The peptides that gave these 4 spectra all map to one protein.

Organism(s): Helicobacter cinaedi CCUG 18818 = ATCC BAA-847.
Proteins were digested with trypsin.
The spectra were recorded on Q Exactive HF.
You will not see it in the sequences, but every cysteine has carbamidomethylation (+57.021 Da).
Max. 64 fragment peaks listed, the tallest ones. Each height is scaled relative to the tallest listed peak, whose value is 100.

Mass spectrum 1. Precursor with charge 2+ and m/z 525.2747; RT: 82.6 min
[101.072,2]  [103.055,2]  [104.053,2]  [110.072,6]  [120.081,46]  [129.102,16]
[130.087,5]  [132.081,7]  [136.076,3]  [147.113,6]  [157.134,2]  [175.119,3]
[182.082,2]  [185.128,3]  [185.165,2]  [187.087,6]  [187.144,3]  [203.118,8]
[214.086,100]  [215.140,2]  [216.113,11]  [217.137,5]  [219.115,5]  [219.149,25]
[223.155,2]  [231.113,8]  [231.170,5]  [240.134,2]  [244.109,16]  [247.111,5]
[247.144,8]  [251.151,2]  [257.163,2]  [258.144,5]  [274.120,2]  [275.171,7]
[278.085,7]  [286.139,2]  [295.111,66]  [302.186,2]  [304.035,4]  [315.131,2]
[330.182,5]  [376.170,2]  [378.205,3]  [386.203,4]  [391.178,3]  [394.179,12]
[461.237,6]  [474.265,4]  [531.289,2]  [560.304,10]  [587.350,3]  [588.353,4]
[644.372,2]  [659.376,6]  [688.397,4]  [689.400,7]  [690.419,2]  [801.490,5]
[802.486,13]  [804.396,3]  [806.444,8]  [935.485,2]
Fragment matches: y1+ (147.113) | y2+ (275.171) | y4+ (461.237) | y5+ (560.304) | y6+ (659.376) | y7+ (806.444) | b2+ (244.109) | b3+ (391.178) | y1-H2O+ (129.102) | y1-NH3+ (130.087) | y2-H2O+ (257.163) | y2-NH3+ (258.144) | y3-H2O+ (386.203) | a2+ (216.113) | internal-VGE (286.139) | internal-GEQ (315.131) | Q immonium (101.072) | F immonium (120.081)
Proposed peptides:
#1 GWFVVGEQK [very strong]
Probably co-isolated: FVLTLAQGAK, charge 2, m/z 524.31; its peaks: b2+ (247.144) | y5+ (474.265) | y6+ (587.350) | y7+ (688.397) | y8+ (801.490)

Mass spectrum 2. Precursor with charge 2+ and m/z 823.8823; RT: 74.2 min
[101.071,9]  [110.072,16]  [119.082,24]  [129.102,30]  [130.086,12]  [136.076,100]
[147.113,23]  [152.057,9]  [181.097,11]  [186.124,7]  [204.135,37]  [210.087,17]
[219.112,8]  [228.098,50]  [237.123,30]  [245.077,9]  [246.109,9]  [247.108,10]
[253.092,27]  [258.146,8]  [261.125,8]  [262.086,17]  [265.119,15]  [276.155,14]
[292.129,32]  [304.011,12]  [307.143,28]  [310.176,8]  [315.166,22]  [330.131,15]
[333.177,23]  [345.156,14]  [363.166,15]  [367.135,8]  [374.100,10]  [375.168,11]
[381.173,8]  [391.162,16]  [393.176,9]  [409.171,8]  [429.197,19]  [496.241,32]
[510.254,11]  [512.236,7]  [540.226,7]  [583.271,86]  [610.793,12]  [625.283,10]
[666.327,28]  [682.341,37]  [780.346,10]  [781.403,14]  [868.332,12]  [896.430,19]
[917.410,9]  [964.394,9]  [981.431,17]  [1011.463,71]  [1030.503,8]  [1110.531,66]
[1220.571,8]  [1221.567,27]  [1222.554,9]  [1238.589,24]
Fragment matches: y1+ (147.113) | y2+ (204.135) | y3+ (333.177) | y4+ (496.241) | y5+ (583.271) | y6+ (682.341) | y7+ (781.403) | y8+ (896.430) | y9+ (1011.463) | y10+ (1110.531) | y11+ (1238.589) | b3+ (246.109) | b4+ (409.171) | y1-H2O+ (129.102) | y1-NH3+ (130.086) | y2-H2O+ (186.124) | y3-H2O+ (315.166) | y11-H2O+ (1220.571) | y11-NH3+ (1221.567) | y11-H2O++ (610.793) | b3-H2O+ (228.098) | b4-H2O+ (391.162) | internal-TY-CO (237.123) | internal-TY-H2O (247.108) | internal-TY (265.119) | internal-YQ (292.129) | internal-VDD (330.131) | internal-TYQ-H2O (375.168) | internal-TYQ (393.176) | internal-VDDV (429.197) | Q immonium (101.071) | Y immonium (136.076)
Proposed peptides:
#1 GSTYQVDDVVSYEGK [very strong]

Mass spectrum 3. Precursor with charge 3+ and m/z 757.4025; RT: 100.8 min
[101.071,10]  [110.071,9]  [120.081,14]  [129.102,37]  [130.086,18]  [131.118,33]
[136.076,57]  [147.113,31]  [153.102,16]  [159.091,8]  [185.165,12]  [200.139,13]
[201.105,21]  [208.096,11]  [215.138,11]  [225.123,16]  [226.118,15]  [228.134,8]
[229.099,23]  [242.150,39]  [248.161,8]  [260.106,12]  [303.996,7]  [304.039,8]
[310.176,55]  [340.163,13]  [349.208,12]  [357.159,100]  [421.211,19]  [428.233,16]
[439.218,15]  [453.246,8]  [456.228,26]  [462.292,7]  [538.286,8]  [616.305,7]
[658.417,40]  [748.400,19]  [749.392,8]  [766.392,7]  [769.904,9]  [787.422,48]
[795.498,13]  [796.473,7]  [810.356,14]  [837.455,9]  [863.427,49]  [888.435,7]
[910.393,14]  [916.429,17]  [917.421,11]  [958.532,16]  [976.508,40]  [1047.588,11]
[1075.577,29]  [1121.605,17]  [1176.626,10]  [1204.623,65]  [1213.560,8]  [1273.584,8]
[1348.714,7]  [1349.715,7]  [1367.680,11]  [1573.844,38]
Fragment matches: y1+ (147.113) | y2+ (248.161) | y3+ (349.208) | y4+ (462.292) | y6+ (658.417) | y8+ (958.532) | y9+ (1121.605) | y11+ (1348.714) | y13+ (1573.844) | y13++ (787.422) | b2+ (242.150) | y1-H2O+ (129.102) | y1-NH3+ (130.086) | b2-NH3+ (225.123) | internal-PQN (340.163) | internal-QPM (357.159) | internal-QVPQ (453.246) | internal-PMQV (456.228) | internal-PQNLY (616.305) | Q immonium (101.071) | H immonium (110.071) | Y immonium (136.076) | y11+ isotope (1349.715)
Proposed peptides:
#1 LQPMQVPQNLYYHPVLTTK [very strong]

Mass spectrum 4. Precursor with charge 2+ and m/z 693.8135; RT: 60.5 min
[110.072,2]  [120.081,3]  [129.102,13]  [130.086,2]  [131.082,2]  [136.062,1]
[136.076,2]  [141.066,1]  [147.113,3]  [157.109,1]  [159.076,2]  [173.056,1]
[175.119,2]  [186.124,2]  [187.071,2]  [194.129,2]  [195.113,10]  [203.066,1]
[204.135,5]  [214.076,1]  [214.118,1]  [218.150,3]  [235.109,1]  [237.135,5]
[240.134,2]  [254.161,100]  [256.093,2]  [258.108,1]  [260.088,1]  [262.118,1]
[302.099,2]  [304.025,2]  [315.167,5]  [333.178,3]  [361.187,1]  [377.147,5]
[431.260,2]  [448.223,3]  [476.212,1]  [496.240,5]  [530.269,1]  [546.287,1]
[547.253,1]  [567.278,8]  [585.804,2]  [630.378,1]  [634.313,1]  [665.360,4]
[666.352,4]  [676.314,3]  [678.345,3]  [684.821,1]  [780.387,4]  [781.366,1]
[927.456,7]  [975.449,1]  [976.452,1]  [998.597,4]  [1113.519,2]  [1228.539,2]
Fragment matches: y1+ (147.113) | y2+ (204.135) | y3+ (333.178) | y4+ (496.240) | y5+ (567.278) | y6+ (666.352) | y7+ (780.387) | y8+ (927.456) | y10+ (1113.519) | y11+ (1228.539) | b2+ (159.076) | y1-H2O+ (129.102) | y1-NH3+ (130.086) | y2-H2O+ (186.124) | y3-H2O+ (315.167) | b2-H2O+ (141.066) | b3-H2O+ (256.093) | a2+ (131.082) | internal-SDG (260.088) | internal-DGE (302.099) | internal-FNV (361.187) | F immonium (120.081) | Y immonium (136.076)
Proposed peptides:
#1 ASDGEFNVAYEGK [very strong]

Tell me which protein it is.
Flagellar hook protein (flgE, A0AAI8MPC9).

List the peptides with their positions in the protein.
ASDGEFNVAYEGK (82-94), GWFVVGEQK (95-103), LQPMQVPQNLYYHPVLTTK (175-193), GSTYQVDDVVSYEGK (449-463).

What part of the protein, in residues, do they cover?
Sequence coverage is 8% (56 of 745 residues).